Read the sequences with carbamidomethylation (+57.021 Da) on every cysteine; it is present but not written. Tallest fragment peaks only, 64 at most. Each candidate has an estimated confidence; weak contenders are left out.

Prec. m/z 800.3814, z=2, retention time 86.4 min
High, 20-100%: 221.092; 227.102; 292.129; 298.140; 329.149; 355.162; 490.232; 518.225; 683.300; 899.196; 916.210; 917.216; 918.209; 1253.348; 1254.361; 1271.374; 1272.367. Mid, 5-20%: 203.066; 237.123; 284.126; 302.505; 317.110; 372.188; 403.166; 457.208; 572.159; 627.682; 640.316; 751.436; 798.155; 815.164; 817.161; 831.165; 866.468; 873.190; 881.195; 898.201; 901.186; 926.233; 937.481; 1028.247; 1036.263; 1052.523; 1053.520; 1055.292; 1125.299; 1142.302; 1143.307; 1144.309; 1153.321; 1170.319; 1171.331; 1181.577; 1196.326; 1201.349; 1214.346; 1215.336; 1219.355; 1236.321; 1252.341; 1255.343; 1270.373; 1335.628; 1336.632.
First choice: YTGPEDADYTNLIK
Match probability: 90%
Lower-ranked matches: none found
Molecular formula: C71H106N16O26; Explained intensity: 7%; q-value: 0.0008; Taxon: Homo sapiens; Precursor neutral mass: 1598.748 Da; Order taken from the database: Y1-T2, G3-P4, Y9-K14
What each peak is: y6 751.436 | y7 866.468 | y8 937.481 | y9 1052.523 | y10 1181.577 | y12 1335.628 | a2 237.123 | y9 isotope 1053.520 | y12 isotope 1336.632

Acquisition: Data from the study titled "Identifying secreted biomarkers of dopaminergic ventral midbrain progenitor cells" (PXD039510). The specimen is from Homo sapiens. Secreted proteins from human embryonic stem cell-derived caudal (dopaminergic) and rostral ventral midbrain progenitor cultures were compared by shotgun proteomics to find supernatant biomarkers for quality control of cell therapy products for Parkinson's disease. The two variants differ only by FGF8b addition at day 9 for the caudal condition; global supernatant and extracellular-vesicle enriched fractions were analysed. Recorded for this sample: method: label-free LC-MS/MS, Q Exactive HF-X. Digestion of the proteins employed trypsin. Acquired with HCD fragmentation.